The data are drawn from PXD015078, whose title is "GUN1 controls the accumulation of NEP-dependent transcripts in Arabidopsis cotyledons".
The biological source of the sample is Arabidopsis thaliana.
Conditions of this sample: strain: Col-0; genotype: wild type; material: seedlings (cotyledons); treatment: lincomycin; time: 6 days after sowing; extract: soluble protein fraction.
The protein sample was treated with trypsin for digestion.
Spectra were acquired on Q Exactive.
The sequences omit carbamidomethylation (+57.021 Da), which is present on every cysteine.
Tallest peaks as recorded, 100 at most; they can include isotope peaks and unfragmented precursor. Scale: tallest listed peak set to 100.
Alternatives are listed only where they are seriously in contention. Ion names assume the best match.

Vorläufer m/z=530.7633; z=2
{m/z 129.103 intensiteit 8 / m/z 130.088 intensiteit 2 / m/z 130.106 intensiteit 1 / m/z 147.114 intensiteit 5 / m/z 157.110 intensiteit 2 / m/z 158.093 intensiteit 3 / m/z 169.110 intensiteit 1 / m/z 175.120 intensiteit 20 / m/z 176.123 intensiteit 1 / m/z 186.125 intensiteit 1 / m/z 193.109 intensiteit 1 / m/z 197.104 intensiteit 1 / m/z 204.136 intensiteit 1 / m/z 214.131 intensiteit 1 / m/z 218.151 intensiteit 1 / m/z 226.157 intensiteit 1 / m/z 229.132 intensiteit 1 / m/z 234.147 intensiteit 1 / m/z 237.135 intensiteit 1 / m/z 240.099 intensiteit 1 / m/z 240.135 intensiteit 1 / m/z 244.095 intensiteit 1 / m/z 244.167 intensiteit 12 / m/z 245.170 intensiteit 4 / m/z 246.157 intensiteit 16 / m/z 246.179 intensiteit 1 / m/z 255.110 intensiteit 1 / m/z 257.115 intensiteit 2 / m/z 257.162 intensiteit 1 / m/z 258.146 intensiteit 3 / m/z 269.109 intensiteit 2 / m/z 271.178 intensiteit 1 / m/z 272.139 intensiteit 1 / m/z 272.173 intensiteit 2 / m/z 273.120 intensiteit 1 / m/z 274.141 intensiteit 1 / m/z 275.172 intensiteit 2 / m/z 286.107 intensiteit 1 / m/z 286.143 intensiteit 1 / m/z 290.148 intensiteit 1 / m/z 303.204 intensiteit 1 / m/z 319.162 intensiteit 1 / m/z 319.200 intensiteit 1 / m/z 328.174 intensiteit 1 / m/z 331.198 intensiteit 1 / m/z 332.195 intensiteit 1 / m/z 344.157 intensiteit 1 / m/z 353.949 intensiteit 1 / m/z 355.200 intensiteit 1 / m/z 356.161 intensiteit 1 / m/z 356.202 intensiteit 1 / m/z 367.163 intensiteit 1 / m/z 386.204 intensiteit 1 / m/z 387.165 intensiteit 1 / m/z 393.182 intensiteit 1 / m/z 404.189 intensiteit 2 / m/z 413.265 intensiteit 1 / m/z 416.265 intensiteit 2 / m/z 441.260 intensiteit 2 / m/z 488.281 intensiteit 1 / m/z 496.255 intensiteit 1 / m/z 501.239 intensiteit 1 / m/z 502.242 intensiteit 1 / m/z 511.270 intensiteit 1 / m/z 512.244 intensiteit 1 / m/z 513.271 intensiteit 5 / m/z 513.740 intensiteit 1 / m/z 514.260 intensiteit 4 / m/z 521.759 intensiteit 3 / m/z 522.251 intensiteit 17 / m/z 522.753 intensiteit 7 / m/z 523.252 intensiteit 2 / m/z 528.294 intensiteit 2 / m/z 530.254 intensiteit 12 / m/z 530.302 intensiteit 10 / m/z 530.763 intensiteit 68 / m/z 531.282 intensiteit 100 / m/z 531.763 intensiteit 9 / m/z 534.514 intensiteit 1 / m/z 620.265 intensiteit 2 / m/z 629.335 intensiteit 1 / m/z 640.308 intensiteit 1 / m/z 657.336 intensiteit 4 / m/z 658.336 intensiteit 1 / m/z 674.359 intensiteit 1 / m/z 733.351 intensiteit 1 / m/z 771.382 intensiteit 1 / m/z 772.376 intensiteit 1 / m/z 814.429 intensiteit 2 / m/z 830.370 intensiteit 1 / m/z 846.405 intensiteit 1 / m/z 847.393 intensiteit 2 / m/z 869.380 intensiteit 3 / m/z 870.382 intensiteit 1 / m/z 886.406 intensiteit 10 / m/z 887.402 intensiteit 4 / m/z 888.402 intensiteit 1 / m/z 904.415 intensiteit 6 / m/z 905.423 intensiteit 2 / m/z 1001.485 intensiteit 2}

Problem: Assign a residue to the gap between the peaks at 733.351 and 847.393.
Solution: Taking the difference yields 114.042, in agreement with asparagine (N), residue mass 114.043.

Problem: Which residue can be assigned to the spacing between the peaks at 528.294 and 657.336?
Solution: With a residue mass of 129.043, glutamate (E) matches the gap of 129.042.

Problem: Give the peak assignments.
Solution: y1 +R at 175.120; y2 +D at 290.148; y3 +N at 404.189; y5 +SE at 620.265; y6 +L at 733.351; y7 +N at 847.393; y8 +G at 904.415; b2 +RG at 214.131; b3 +N at 328.174; b4 +L at 441.260; b5 +S at 528.294; b6 +E at 657.336; b7 +N at 771.382; b8 +D at 886.406; y1-H2O at 157.110; y1-NH3 at 158.093; y2-H2O at 272.139; y2-NH3 at 273.120; y3-NH3 at 387.165; y7-NH3 at 830.370; b2-NH3 at 197.104; b5-NH3 at 511.270; b6-NH3 at 640.308; b8-NH3 at 869.380; a4 at 413.265; precursor-H2O++ at 521.759; precursor-NH3++ at 522.251; precursor++ at 530.763; internal-EN at 244.095; y1 M+1 at 176.123; precursor-NH3++ M+1 at 522.753; precursor-NH3++ M+2 at 523.252; b6 M+1 at 658.336; b8-NH3 M+1 at 870.382; b8 M+1 at 887.402; b8 M+2 at 888.402; y8 M+1 at 905.423

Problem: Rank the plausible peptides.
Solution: RGNLSENDR
How sure: high, 99%
Runners-up: nothing close